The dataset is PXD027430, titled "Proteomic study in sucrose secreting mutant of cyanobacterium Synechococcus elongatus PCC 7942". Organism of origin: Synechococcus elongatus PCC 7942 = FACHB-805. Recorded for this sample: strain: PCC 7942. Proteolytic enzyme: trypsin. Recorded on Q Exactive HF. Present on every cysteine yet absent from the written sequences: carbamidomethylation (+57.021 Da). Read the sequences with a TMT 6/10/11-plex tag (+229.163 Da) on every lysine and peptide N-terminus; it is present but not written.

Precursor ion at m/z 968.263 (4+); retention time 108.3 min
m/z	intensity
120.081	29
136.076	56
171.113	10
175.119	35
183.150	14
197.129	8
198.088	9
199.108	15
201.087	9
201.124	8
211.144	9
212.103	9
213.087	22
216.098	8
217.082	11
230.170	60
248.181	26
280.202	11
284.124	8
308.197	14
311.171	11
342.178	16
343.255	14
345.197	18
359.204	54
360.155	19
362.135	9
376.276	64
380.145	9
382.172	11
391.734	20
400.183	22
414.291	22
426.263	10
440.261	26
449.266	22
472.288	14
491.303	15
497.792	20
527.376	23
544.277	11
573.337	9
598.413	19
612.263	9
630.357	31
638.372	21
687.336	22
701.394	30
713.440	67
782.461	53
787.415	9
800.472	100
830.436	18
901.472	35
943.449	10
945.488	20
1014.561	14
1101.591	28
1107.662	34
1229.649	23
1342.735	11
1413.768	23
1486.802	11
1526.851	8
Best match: LAIADSPPIYTDVPTSNPDFIAIQSLAEAGTLPSR
ID confidence: 99%
Modified residues: only the fixed ones; Monoisotopic mass: 3869.0301 Da; Share of listed intensity explained: 77%; From protein: SLH domain-containing protein (Synpcc7942_1417, Q31NC2); Protein positions: 141-175; Species: Synechococcus elongatus; Precursor neutral mass: 3869.023 Da
Peak labels: 120.081: Imm-F | 136.076: Imm-Y | 171.113: int(PT-CO) | 175.119: y1 | 183.150: int(PI-CO) | 197.129: int(VP) | 198.088: int(QS-H2O) | 199.108: int(PT) | 201.087: int(AE) | 201.124: int(SL) | 211.144: int(PI) | 212.103: int(NP) | 213.087: int(PD) | 216.098: int(QS) | 217.082: int(TD) | 230.170: cleaved tag | 308.197: int(PPI) | 342.178: y3-NH3 | 343.255: b1 | 359.204: y3 | 360.155: int(PDF) | 362.135: int(YTD-H2O) | 380.145: int(YTD) | 400.183: int(PTSN) | 414.291: b2 | 472.288: y4 | 527.376: b3 | 544.277: int(PDFIA) | 573.337: y5 | 598.413: b4 | 612.263: int(PTSNPD) | 630.357: y6 | 687.336: int(PPIYTD) | 701.394: y7 | 713.440: b5 | 782.461: b6-H2O | 800.472: b6 | 830.436: y8 | 901.472: y9 | 1014.561: y10 | 1101.591: y11 | 1107.662: b9 | 1229.649: y12 | 1342.735: y13 | 1413.768: y14 | 1486.802: b12 | 1526.851: y15